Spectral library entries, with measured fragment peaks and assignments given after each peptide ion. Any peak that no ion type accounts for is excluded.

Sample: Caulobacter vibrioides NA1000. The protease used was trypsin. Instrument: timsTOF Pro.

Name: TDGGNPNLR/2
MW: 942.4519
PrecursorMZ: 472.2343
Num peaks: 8
217.08 11 b2
331.12 3 b4
402.24 9 y3
499.30 100 y4
613.34 24 y5
670.36 20 y6
727.38 68 y7
842.42 10 y8
Posterior probability: 99%

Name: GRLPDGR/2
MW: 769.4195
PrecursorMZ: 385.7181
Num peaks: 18
213.09 4 internal PD
222.62 3 y4++
232.14 66 y2
270.19 3 internal RL
299.21 6 a3
310.18 11 b3-NH3
327.21 14 b3
330.14 12 y3-NH3
347.17 30 y3
348.69 9 y6-NH3++
427.19 4 y4-NH3
444.22 70 y4
539.30 91 b5
540.27 5 y5-NH3
557.31 55 y5
568.32 4 a6
596.32 5 b6
770.43 100 precursor
Posterior probability: 99%